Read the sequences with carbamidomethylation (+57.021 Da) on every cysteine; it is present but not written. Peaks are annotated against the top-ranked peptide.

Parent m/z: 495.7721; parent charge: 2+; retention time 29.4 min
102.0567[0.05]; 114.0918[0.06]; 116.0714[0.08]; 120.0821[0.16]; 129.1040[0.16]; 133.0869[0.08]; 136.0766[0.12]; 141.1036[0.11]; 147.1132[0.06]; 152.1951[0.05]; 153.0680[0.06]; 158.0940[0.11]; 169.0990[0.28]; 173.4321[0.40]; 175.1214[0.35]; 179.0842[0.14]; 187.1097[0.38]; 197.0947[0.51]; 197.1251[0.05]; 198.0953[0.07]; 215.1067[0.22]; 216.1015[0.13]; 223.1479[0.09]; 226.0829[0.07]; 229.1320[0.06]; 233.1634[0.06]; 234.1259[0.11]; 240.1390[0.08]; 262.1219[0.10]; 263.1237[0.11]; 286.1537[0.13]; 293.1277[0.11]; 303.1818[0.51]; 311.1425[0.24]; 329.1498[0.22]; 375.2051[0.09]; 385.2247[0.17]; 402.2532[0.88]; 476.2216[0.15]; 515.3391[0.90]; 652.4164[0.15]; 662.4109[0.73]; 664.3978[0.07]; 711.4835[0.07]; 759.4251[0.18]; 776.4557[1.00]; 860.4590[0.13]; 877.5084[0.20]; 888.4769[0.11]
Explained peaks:
ion	m/z
y(1)	175.1214
y(3)	303.1818
y(4)	402.2532
y(5)	515.3391
y(6)	662.4109
y(7)	776.4557
y(8)	877.5084
b(2)	215.1067
b(3)	329.1498
b(4)	476.2216
y(1)-NH3	158.0940
y(2)-NH3	229.1320
y(3)-NH3	286.1537
y(4)-NH3	385.2247
y(7)-NH3	759.4251
b(2)-H2O	197.0947
b(3)-H2O	311.1425
a(2)	187.1097
TN internal	216.1015
NF-CO internal	234.1259
NF internal	262.1219
imm(F)	120.0821
Sequences that fit:
#1 [Acetyl]-ATNFLVGAR - 90%
Formula: C44H71N13O13; Precursor mass error: +0.2 ppm; Matched intensity: 72%; Cleavages seen: 7 of 8; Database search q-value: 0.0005; From protein: Autotransporter beta-domain protein (HMPREF0397_2106, D5RFX1); Position in protein: 284-292; Taxon: Fusobacterium nucleatum; Neutral mass: 989.530 Da; Residues the ladder does not order: G7-A8

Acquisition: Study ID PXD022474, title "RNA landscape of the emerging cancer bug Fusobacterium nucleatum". The sample analysed here came from Fusobacterium nucleatum subsp. nucleatum ATCC 23726. Recorded for this sample: strain: ATCC 23726. Enzyme: trypsin. The fragmentation method was HCD, and the measurements were made on Orbitrap Fusion.